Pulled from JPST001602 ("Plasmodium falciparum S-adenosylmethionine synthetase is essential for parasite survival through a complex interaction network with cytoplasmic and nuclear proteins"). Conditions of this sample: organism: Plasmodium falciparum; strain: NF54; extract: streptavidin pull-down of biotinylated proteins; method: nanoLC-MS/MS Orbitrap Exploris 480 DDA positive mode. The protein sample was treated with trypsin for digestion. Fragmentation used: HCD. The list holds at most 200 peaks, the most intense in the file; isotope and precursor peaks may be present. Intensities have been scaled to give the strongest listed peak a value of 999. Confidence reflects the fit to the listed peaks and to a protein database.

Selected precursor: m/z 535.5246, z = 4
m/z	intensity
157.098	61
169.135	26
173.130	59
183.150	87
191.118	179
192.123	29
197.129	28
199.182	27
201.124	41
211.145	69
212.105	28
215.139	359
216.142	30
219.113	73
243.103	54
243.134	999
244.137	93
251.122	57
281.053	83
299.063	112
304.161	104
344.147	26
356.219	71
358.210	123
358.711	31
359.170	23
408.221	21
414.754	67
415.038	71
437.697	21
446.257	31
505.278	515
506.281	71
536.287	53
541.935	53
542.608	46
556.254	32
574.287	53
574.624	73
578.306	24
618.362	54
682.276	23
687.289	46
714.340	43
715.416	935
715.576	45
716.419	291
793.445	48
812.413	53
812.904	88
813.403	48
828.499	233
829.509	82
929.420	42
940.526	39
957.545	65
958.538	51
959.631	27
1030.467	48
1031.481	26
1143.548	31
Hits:
* AFLSPPVFHLTEIMHDER (confidence 0.90)
Mods: none; Calculated mass: 2138.0619 Da; Mass error: +3.5 ppm; Matched intensity: 14%; Bonds covered: 10 of 17; Observed mass: 2138.069 Da
Fragment ions: a2 at 191.118; a2 isotope at 192.123; b2 at 219.113; y2 at 304.161; y5 2+ at 344.147; y13 3+ at 541.935; y4 at 556.254; y14 3+ at 574.287; y14 3+ isotope at 574.624; y5 at 687.289; y11 2+ at 714.340; y13 2+ at 812.413; y7 at 929.420; y8 at 1030.467; y9 at 1143.548
Probably co-isolated: IEIPLPFGGK (2+, m/z 535.82): b2 at 243.134; b3 at 356.219; y5 at 505.278; y6 at 618.362; y7 at 715.416; y8 at 828.499; y9 at 957.545